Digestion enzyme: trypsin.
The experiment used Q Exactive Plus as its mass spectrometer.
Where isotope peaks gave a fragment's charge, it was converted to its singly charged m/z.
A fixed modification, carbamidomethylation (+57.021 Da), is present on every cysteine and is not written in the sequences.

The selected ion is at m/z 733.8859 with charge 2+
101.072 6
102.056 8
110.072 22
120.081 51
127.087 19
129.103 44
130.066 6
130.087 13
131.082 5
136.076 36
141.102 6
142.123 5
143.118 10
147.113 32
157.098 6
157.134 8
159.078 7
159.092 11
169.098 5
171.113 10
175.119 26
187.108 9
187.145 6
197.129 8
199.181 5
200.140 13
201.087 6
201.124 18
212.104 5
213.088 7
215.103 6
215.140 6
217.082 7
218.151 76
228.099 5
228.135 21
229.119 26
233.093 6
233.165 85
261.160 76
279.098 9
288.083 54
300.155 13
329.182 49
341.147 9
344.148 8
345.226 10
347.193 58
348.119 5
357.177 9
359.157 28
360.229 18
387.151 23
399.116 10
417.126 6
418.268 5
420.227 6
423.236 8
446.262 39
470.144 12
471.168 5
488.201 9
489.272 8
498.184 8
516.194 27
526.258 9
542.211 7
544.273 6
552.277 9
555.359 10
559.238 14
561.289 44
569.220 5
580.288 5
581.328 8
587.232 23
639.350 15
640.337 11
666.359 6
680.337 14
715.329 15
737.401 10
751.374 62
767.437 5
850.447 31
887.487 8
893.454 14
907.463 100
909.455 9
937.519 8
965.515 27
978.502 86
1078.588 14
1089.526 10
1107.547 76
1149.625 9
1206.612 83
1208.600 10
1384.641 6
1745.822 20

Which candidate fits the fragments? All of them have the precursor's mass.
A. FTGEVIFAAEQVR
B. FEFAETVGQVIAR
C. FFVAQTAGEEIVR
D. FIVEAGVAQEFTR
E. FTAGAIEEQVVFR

D, FIVEAGVAQEFTR.

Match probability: 0.99
Assigned peaks:
ion	m/z
y1	175.119
y3	423.236
y4	552.277
y5	680.337
y6	751.374
y7	850.447
y8	907.463
y9	978.502
y10	1107.547
y11	1206.612
b2	261.160
b3	360.229
b4	489.272
y10-H2O	1089.526
a2	233.165
internal AGV	228.135
internal VEA	300.155
internal VEAG	357.177
immonium Q	101.072
immonium E	102.056
immonium F	120.081